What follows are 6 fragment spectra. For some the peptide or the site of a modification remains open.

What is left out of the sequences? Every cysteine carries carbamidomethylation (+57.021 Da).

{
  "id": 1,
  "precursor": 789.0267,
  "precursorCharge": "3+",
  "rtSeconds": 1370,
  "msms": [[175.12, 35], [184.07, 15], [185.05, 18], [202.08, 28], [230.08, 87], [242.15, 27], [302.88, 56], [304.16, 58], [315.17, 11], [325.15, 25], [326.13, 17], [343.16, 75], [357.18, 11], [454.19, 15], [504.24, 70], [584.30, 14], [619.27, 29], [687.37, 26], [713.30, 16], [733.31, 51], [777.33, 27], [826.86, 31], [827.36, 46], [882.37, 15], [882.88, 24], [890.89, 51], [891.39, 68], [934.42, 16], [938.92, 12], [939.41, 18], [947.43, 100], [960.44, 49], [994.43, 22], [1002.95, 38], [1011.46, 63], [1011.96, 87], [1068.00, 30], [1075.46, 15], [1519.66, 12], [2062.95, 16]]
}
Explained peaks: 175.12 [y(1) +R], 304.16 [y(2) +E], 504.24 [y(4) +AE], 619.27 [y(5) +D], 230.08 [b(2) +ND], 343.16 [b(3) +L], 584.30 [b(5) +QL], 325.15 [b(3)-H2O], 326.13 [b(3)-NH3], 454.19 [b(4)-NH3], 202.08 [a(2)], 315.17 [a(3)], 357.18 [internal DLQ]
What it could be:
  NDLQLQVQSETEN[Deamidated]LMDAEER selected as M+2: outside chance, 35%
  NDLQLQ[Deamidated]VQSETENLMDAEER selected as M+2: outside chance, 30%
  NDLQLQVQ[Deamidated]SETENLMDAEER selected as M+2: outside chance, 20%

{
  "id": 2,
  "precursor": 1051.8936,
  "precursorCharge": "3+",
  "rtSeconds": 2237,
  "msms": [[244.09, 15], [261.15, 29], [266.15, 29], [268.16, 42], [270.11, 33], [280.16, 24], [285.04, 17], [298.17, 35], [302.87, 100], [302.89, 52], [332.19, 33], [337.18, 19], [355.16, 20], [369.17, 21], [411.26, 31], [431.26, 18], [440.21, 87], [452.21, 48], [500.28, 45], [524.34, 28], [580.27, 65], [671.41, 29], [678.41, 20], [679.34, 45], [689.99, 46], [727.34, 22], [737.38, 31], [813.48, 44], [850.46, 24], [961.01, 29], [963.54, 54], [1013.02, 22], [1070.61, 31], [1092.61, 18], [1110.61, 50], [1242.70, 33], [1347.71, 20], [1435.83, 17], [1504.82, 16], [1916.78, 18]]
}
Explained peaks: 1092.61 [y(10)], 1013.02 [y(17) 2+], 500.28 [b(5)], 813.48 [b(8) +ISL], 1504.82 [b(13)], 1110.61 [b(10)-NH3]
What it could be:
  GITIDISLWKFETTKYYITIIDAPGHR selected as M+2: uncertain, 45%

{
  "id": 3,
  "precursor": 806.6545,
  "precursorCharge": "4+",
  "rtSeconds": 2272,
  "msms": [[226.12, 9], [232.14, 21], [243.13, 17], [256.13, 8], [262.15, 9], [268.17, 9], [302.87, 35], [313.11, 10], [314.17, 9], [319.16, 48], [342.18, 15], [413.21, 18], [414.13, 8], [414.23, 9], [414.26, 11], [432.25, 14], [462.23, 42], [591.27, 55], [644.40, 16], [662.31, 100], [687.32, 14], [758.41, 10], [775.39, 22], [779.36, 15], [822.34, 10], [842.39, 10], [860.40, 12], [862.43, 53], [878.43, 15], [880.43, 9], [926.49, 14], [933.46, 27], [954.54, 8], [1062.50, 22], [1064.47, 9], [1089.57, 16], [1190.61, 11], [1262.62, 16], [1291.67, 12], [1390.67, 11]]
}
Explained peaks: 232.14 [y(2) +GR], 462.23 [y(4) +TE], 591.27 [y(5) +E], 662.31 [y(6) +A], 775.39 [y(7) +L], 1262.62 [y(12)], 314.17 [internal LAE]
What it could be:
  TVNSLEIELQAQQSM[Oxidation]RDALDSTLAETEGR selected as M+2: favoured, 80%
  TVN[Deamidated]SLEIELQAQQSM[Oxidation]RDALDSTLAETEGR selected as M+1: outside chance, 5%

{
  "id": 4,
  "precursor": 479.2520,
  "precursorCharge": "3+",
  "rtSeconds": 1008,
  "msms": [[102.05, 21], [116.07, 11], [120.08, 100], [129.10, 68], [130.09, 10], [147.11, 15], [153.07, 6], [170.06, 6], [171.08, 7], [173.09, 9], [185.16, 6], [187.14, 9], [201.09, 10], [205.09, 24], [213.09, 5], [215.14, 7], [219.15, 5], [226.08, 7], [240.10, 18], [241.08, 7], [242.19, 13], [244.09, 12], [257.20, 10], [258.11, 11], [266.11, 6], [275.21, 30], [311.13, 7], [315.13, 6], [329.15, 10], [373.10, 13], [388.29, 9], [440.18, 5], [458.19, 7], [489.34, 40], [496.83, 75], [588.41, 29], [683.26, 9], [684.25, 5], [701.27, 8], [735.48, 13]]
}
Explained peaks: 147.11 [y(1) +K], 275.21 [y(2) +K], 388.29 [y(3) +I], 489.34 [y(4) +T], 588.41 [y(5) +V], 735.48 [y(6) +F], 258.11 [b(2) +[Acetyl]-TN], 329.15 [b(3) +A], 458.19 [b(4) +E], 701.27 [b(6) +NE], 129.10 [y(1)-H2O], 130.09 [y(1)-NH3], 257.20 [y(2)-H2O], 240.10 [b(2)-H2O], 241.08 [b(2)-NH3], 311.13 [b(3)-H2O], 440.18 [b(4)-H2O], 683.26 [b(6)-H2O], 684.25 [b(6)-NH3], 116.07 [a(1)], 173.09 [internal AE-CO], 187.14 [internal TI-CO], 201.09 [internal AE], 215.14 [internal TI], 226.08 [internal EN-H2O], 242.19 [internal IK], 244.09 [internal EN], 315.13 [internal NAE], 102.05 [imm. E], 120.08 [imm. F]
What it could be:
  [Acetyl]-TNAENEFVTIKK: probable, 85%
Theoretical neutral mass: 1434.7355 Da
Explained intensity: 77%
Backbone bonds with an ion: 9 of 11

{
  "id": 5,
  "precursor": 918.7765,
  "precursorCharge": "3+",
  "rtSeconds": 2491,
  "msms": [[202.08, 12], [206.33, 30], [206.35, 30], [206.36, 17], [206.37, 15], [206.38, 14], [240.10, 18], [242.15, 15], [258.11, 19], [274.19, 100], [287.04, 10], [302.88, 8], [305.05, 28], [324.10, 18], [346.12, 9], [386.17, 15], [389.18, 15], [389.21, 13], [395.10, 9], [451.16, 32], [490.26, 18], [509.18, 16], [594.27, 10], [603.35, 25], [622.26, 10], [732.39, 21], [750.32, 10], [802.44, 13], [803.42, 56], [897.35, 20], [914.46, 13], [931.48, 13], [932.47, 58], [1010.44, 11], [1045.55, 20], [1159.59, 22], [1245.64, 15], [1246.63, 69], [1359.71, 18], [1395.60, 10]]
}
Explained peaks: 274.19 [y(2) +VR], 389.21 [y(3) +D], 490.26 [y(4) +T], 603.35 [y(5) +I], 732.39 [y(6) +Q[Deamidated]], 803.42 [y(7) +A], 932.47 [y(8) +E], 1045.55 [y(9) +L], 1159.59 [y(10) +N], 1246.63 [y(11) +S], 1359.71 [y(12) +I], 324.10 [b(2) +YC], 509.18 [b(4) +GQ], 622.26 [b(5) +L], 750.32 [b(6) +Q], 897.35 [b(7) +M[Oxidation]], 1010.44 [b(8) +I], 1395.60 [b(11) +QEQ], 914.46 [y(8)-H2O], 594.27 [a(5)], 202.08 [internal SN], 240.10 [internal QE-H2O], 242.15 [internal QL], 258.11 [internal QE], 346.12 [internal CGQ], 386.17 [internal QEQ], 389.18 [internal LQM[Oxidation]]
What it could be:
  YCGQLQM[Oxidation]IQEQISNLEAQ[Deamidated]ITDVR: secure, 99%
Theoretical neutral mass: 2753.3000 Da
Explained intensity: 73%
Backbone bonds with an ion: 17 of 22

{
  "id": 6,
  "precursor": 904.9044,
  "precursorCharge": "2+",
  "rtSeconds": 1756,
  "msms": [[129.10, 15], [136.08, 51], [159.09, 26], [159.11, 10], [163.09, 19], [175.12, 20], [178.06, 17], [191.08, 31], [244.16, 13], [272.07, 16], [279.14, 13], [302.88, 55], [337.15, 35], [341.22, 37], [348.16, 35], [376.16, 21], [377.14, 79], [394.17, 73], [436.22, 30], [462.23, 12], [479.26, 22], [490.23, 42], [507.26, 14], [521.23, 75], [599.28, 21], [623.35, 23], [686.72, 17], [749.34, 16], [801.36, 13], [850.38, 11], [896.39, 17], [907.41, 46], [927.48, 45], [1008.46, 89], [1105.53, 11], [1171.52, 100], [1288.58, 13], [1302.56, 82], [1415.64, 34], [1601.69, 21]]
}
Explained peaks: none
What it could be: not identified

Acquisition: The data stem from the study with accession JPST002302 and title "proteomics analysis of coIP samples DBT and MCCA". The biological material was derived from Mus musculus. The protease used was trypsin. Instrument: Q Exactive, HCD.